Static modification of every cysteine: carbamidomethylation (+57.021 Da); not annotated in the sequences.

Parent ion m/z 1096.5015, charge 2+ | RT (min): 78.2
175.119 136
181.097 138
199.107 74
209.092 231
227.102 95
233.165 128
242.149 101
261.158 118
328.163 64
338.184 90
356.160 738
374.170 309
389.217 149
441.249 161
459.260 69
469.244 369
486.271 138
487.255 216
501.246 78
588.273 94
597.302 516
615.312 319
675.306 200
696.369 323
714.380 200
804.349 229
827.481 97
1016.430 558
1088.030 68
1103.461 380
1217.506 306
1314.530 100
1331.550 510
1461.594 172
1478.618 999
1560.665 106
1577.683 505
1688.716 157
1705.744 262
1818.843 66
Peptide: (+42.01)-SPFLQVFNNSPDESSYYR
Confidence: medium, 70%
Close rivals: anything else (very low, 30%)
Measured neutral mass: 2190.988 Da
Fragment ions: 175.119 y1, 199.107 a2, 209.092 b2-18, 227.102 b2, 233.165 internal FL-28, 242.149 internal LQ, 261.158 internal FL, 338.184 y2, 356.160 b3-18, 374.170 b3, 389.217 internal FLQ, 459.260 a4, 469.244 b4-18, 486.271 internal PFLQ, 487.255 b4, 501.246 y3, 588.273 y4, 597.302 b5-18, 615.312 b5, 675.306 y5, 696.369 b6-18, 714.380 b6, 804.349 y6, 1016.430 y8, 1103.461 y9, 1217.506 y10, 1314.530 y11-17, 1331.550 y11, 1461.594 y12-17, 1478.618 y12, 1560.665 y13-17, 1577.683 y13, 1688.716 y14-17, 1705.744 y14

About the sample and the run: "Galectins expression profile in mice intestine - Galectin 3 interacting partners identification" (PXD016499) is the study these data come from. Organism: Mus musculus. Sample conditions: strain: C57BL/6; material: jejunum enterocytes. The proteins were cleaved with trypsin. Peptides were fragmented with HCD.